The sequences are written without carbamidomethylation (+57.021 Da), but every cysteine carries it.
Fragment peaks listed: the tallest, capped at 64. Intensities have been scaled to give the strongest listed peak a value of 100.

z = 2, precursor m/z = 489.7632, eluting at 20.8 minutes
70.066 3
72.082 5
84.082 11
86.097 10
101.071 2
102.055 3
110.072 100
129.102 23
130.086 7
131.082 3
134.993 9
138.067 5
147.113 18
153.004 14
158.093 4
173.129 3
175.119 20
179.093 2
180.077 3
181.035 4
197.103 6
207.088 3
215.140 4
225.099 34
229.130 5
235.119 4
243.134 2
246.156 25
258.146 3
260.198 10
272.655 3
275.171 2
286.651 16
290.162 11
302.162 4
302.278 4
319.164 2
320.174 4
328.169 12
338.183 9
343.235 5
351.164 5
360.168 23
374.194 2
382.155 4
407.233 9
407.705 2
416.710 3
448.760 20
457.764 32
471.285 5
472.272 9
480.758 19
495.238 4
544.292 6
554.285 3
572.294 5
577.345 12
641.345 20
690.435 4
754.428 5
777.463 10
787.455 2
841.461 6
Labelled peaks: 70.066 P immonium | 84.082 K-NH3 immonium | 86.097 L/I immonium | 110.072 H immonium | 129.102 y1-H2O | 130.086 y1-NH3 | 147.113 y1 | 197.103 a2 | 207.088 b2-H2O | 225.099 b2 | 235.119 int(PH) | 260.198 y2 | 286.651 b5²⁺ | 320.174 b3-H2O | 338.183 b3 | 343.235 y3-CH4SO | 351.164 b6-H2O²⁺ | 360.168 b6²⁺ | 382.155 int(PHM[Oxidation]) | 407.233 y3 | 407.705 b7-H2O²⁺ | 416.710 b7²⁺ | 457.764 parent-CH4SO²⁺ | 480.758 parent-H2O²⁺ | 495.238 int(LPHM[Oxidation]) | 544.292 y4 | 554.285 b5-H2O | 572.294 b5 | 577.345 y5-CH4SO | 641.345 y5 | 690.435 y6-CH4SO | 754.428 y6 | 777.463 y7-CH4SO | 841.461 y7
Candidate: HSLPHM[Oxidation]LK [99%]
Modified residues: oxidation on M6 | Formula: C43H71N13O11S | Precursor error: +0.2 ppm | Intensity explained: 69% | Source protein: Delta-aminolevulinic acid dehydratase (ALAD, D8LEC7) | Residues: 138-145 | Precursor neutral mass: 977.512 Da

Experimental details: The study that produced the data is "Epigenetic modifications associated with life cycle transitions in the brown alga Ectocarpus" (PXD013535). The sample was sourced from Ectocarpus siliculosus. Sample details: strain: Ec32; material: histones from isolated nuclei; extract: acid-extracted histones, SDS-PAGE gel band, protease digest. Enzymatic digestion was performed using trypsin. Which instrument and fragmentation? Q Exactive HF-X and HCD.